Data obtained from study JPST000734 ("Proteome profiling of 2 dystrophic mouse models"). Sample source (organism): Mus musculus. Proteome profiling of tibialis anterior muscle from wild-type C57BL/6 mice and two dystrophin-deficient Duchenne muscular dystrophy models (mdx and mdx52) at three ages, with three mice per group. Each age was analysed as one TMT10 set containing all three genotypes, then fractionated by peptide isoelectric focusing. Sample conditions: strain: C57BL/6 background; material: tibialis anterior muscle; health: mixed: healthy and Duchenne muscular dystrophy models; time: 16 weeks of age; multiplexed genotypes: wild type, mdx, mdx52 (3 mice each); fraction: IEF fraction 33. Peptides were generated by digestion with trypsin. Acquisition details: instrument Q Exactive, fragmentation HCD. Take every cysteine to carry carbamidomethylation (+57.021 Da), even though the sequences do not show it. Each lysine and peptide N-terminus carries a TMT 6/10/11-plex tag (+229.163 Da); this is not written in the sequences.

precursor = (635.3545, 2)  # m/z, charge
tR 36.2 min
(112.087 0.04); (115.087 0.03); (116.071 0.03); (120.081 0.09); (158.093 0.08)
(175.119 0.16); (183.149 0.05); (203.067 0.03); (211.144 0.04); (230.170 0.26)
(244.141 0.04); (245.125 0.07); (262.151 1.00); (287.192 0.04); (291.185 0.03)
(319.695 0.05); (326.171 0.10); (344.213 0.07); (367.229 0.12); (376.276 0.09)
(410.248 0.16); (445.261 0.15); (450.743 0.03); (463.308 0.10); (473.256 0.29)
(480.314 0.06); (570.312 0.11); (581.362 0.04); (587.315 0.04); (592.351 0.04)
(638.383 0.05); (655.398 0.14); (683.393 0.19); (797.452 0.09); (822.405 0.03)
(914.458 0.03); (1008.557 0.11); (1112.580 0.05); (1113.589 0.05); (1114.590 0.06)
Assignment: GGEPLPLDSR
Probability correct: 99%
Molecular formula: C52[13C]4H93N14[15N]O18 | Precursor mass error: +1.3 ppm | Intensity explained: 73% | From protein: Obscurin-like protein 1 (Obsl1, D3YYU8) | Residues: 1394-1403 | Order not fixed by the main ion series: P6-D8
Fragment assignments: 112.09 = R-NH3 immonium, 158.09 = y1-NH3, 175.12 = y1, 183.15 = internal PL-CO, 203.07 = internal DS, 211.14 = internal PL, 230.17 = intact tag, 244.14 = y2-H2O, 245.13 = y2-NH3, 262.15 = y2, 287.19 = b1, 326.17 = internal PLD, 344.21 = b2, 445.26 = a3, 473.26 = b3, 570.31 = b4, 587.32 = y5, 655.40 = a5, 683.39 = b5, 797.45 = y7, 1008.56 = b8